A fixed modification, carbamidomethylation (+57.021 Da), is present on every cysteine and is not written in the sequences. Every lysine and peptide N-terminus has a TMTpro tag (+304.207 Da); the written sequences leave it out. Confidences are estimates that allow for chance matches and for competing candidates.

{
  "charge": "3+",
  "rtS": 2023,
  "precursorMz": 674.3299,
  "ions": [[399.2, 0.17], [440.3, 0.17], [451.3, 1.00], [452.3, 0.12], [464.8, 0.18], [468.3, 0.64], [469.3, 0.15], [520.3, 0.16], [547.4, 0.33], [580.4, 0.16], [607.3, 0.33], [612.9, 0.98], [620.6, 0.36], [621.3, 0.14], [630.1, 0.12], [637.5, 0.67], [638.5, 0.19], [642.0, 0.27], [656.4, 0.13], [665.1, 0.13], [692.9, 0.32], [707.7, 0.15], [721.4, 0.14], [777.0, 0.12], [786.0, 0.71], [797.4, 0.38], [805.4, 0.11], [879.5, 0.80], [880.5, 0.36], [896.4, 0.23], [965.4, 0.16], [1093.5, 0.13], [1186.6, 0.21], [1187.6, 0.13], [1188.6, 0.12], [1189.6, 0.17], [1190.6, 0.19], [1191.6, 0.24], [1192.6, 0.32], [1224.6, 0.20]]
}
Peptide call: SQSPTCQMCGEK (confidence 99%)
PTMs: only the fixed ones; Error: +0.3 ppm; Share of listed intensity explained: 58%; Species: Homo sapiens; Precursor neutral mass: 2019.968 Da; Residues the ladder does not order: S1-Q2, P4-T5
Explained peaks: 451.3 -> y1, 580.4 -> y2, 637.5 -> y3, 797.4 -> y4, 399.2 -> y4^2, 464.8 -> y5^2, 707.7 -> y9^2, 520.3 -> b2, 607.3 -> b3, 805.4 -> b5, 965.4 -> b6, 1093.5 -> b7, 547.4 -> b7^2, 1224.6 -> b8, 612.9 -> b8^2, 692.9 -> b9^2, 721.4 -> b10^2, 786.0 -> b11^2, 777.0 -> b11-H2O^2, 452.3 -> y1 13C, 638.5 -> y3 13C

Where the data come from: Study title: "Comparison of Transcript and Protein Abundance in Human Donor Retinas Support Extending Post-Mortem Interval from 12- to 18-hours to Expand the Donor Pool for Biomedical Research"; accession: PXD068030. The sample originates from Homo sapiens. Sample conditions: material: retina (macular punch inferior to fovea); mixed in multiplex: post-mortem interval 12 h and 18 h, 7 donors; fraction: high pH fraction 22% acetonitrile. Protease used: trypsin. Setup: Orbitrap Eclipse, CID. Fragments were measured at unit resolution, so match them within 0.5 m/z.